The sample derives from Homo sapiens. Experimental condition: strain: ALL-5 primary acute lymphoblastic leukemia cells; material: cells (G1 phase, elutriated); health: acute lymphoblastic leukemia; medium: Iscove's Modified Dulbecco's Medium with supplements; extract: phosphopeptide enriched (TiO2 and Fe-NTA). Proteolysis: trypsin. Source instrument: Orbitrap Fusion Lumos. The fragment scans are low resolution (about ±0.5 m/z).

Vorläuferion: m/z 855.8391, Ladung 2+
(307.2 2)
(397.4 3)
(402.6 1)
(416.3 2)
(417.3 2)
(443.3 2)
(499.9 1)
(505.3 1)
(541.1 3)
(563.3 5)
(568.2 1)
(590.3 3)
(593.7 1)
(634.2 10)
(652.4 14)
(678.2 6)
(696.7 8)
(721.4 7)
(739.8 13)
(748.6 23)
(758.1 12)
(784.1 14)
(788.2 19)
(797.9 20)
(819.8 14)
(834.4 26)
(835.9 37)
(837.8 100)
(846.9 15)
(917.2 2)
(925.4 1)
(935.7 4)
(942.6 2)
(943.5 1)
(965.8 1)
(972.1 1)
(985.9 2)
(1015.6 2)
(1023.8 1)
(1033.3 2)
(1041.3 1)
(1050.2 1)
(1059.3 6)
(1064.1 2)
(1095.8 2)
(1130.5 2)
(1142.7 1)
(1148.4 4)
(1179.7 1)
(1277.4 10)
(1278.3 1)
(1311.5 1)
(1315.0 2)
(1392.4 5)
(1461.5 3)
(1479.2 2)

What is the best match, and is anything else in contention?
[TMT6plex]-S[Phospho]PSAS[Phospho]ITDEDSNV (prob. 85%) or [TMT6plex]-S[Phospho]PS[Phospho]ASITDEDSNV (prob. 10%)
The peaks do not settle the modification site.

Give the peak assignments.
678.2	y6
1059.3	y9
397.4	b1
652.4	b4
1148.4	b8
1277.4	b9
1392.4	b10
634.2	b4-H2O
721.4	b5-H3PO4
834.4	b6-H3PO4
1015.6	b7-H2O
1461.5	b11-H2O
846.9	parent-H2O 2+
1278.3	b9 13C